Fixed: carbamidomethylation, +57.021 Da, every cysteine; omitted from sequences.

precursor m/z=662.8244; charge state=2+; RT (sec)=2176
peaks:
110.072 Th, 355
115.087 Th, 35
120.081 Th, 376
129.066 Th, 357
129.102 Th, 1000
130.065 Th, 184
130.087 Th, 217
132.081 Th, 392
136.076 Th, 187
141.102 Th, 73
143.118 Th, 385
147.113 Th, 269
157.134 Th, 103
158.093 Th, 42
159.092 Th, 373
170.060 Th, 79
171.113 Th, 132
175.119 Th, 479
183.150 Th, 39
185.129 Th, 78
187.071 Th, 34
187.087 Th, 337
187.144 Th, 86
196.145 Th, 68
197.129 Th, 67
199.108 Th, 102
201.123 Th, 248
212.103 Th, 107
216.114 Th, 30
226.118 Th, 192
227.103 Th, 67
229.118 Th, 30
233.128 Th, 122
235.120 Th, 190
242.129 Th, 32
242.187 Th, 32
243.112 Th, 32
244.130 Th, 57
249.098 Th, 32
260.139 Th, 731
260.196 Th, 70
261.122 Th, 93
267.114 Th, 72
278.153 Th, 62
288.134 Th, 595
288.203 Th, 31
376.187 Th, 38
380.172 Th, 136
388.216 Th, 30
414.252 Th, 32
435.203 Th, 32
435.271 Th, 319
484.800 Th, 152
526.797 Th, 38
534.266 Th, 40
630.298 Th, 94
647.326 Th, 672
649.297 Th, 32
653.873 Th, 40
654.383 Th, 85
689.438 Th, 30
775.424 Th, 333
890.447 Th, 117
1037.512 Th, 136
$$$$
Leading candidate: TWFDKPNFNR, 99%
Formula: C62H85N17O16 | Calculated monoisotopic mass: 1323.6360 Da | Matched intensity: 36% | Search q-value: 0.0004 | From protein: RNA-binding protein 26 (RBM26, Q5T8P6) | Taxon: Homo sapiens
Explained peaks:
m/z 120.081: immonium F
m/z 158.093: y1-NH3
m/z 159.092: immonium W
m/z 175.119: y1
m/z 260.139: a2
m/z 288.134: b2
m/z 388.216: y6²⁺
m/z 435.203: b3
m/z 630.298: y5-NH3
m/z 647.326: y5
m/z 775.424: y6
m/z 890.447: y7
m/z 1037.512: y8

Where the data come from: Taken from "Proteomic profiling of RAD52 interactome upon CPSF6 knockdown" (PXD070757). The specimen is from Homo sapiens. Sample conditions: strain: HEK293T; material: cells; treatment: RAD52-FLAG bait; extract: anti-FLAG immunoprecipitation. Digested with trypsin. Spectra were recorded on Q Exactive using HCD fragmentation.